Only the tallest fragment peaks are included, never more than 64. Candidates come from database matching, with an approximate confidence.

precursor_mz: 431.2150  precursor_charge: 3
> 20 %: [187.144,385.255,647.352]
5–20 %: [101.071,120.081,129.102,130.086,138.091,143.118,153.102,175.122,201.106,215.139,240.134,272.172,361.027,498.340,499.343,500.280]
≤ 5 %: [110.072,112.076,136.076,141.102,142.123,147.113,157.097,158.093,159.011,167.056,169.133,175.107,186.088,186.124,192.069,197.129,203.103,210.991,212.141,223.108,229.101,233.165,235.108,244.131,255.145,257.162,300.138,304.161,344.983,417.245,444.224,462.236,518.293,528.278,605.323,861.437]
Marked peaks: 175.122 = y1 +R; 304.161 = y2 +E; 417.245 = y3 +I; 518.293 = y4 +T; 605.323 = y5 +S; 861.437 = y8 +ANA; 203.103 = b2 +TT; 158.093 = y1-NH3; 500.280 = y4-H2O; 175.107 = a2
Leading candidate: TTPMANASTIER
ID confidence: 90%
Modified residues: none | Chemical formula: C52H90N16O20S | Monoisotopic mass: 1290.6238 Da | Bond coverage: 7 of 11 | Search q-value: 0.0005 | Protein match: Large ribosomal subunit protein uL13 (rplM, P70974) | Organism: Bacillus subtilis | Measured neutral mass: 1290.623 Da | Order taken from the database: P3-M4, A5-A7

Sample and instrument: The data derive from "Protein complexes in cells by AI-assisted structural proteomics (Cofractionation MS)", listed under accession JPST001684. Organism of origin: Bacillus subtilis subsp. subtilis str. 168. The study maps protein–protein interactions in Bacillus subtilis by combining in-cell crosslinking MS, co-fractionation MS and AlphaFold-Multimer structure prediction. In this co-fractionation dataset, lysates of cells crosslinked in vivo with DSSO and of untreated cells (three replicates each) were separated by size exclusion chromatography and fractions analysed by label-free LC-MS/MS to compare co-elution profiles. Conditions of this sample: strain: 168. The protease used was trypsin. The mass spectrometer used for acquisition was Q Exactive.